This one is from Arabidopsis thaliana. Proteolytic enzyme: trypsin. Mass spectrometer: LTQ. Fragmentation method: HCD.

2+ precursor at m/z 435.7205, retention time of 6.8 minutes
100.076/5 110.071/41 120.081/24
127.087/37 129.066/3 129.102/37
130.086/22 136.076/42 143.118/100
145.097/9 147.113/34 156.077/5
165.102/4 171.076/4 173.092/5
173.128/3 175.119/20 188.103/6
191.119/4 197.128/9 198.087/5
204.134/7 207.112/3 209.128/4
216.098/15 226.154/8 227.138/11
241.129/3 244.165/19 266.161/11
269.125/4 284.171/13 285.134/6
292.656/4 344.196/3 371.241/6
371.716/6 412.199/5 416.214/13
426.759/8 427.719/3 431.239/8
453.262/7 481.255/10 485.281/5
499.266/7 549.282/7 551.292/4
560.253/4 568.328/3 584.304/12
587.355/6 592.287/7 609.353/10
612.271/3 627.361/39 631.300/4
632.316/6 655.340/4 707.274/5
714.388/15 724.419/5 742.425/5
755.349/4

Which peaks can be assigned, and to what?
y1+ at 147.113 | y2+ at 204.134 | y4+ at 416.214 | y6+ at 584.304 | y6++ at 292.656 | y7+ at 655.340 | b2+ at 216.098 | y1-H2O+ at 129.102 | y1-NH3+ at 130.086 | b2-H2O+ at 198.087 | b3-H2O+ at 269.125 | a2+ at 188.103

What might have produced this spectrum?
NTAPAPDGK (0.99)